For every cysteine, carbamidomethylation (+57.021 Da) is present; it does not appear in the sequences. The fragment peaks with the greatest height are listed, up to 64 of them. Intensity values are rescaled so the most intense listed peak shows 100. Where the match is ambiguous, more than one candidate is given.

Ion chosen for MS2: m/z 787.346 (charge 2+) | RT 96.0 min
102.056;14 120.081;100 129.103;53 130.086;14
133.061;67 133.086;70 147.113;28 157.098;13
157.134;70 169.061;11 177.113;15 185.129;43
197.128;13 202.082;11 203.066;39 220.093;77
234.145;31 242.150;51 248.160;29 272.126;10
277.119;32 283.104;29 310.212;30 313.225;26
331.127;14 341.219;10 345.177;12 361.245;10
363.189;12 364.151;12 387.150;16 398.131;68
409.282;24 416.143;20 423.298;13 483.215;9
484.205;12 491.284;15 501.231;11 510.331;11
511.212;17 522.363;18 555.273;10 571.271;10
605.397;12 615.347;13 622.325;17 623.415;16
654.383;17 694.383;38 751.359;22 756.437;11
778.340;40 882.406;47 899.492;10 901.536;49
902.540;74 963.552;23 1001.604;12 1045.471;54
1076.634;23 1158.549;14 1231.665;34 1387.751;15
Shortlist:
  EGNDLYMEMKESK - 99%
Theoretical neutral mass: 1572.6800 Da; Intensity explained: 30%; Cleavages seen: 9 of 12; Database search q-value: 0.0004; Protein: ATP synthase subunit beta, chloroplastic (atpB, P06284); Protein positions: 206-218; Species: Marchantia polymorpha; Stretches of unproven order: E1-D4
Peak assignments: 102.056 -> a(1); 129.103 -> y(1)-H2O; 130.086 -> y(1)-NH3; 147.113 -> y(1); 169.061 -> b(2)-H2O; 234.145 -> y(2); 283.104 -> b(3)-H2O; 345.177 -> y(3)-H2O; 363.189 -> y(3); 398.131 -> b(4)-H2O; 416.143 -> b(4); 491.284 -> y(4); 511.212 -> b(5)-H2O; 571.271 -> y(9)-NH3^2; 622.325 -> y(5); 751.359 -> y(6); 778.340 -> precursor-H2O^2; 882.406 -> y(7); 1045.471 -> y(8); 1158.549 -> y(9)

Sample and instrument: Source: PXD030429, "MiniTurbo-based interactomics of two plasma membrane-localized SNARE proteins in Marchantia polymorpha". organism=Marchantia polymorpha. Protease used: trypsin. These are HCD spectra acquired on Q Exactive.